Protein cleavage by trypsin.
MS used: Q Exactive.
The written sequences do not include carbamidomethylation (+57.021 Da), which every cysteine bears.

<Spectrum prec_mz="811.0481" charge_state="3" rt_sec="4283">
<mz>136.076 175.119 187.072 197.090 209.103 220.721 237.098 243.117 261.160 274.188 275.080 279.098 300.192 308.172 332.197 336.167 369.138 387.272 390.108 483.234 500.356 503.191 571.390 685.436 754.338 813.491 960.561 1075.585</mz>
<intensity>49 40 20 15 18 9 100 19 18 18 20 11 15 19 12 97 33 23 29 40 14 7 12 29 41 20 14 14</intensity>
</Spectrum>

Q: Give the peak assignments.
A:
175.119,y1
274.188,y2
387.272,y3
500.356,y4
571.390,y5
685.436,y6
813.491,y7
960.561,y8
1075.585,y9
275.080,b2
390.108,b3
503.191,b4
136.076,imm. Y

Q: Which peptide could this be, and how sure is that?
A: NCDLFEEVGEYDFQNALIVR (0.99)